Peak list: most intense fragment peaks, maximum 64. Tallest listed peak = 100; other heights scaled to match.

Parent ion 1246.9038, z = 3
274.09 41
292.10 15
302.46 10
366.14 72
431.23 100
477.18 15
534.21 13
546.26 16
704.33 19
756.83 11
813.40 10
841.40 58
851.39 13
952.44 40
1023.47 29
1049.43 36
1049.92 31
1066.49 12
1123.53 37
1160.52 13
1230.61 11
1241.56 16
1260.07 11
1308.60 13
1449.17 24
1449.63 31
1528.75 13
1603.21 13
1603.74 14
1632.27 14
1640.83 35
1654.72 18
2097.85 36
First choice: DHSHGPPLPQGPPPLLPMSC[+57.0215]SSC[+57.0215]QHATFGTN[+0.9840]GAQR isolated at M+1
Chance of being right: 85%
Not ruled out: anything else [15%]
PTMs: carbamidomethylation on C20, carbamidomethylation on C23 and deamidation on N31
Share of listed intensity explained: 60%
From protein: Histidine-rich glycoprotein (HRG, P04196)
Organism: Homo sapiens
Labelled peaks:
431.23  y_4
546.26  y_5
704.33  y_7
851.39  y_8
952.44  y_9
1023.47  y_10
1160.52  y_11
2097.85  y_19
1049.43  y_19++
1449.17  y_27++
477.18  b_4
534.21  b_5
841.40  b_8
1066.49  b_10
1123.53  b_11
1640.83  b_16
813.40  a_8

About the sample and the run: Sample from Homo sapiens. enzyme=trypsin. Recorded on Q Exactive HF.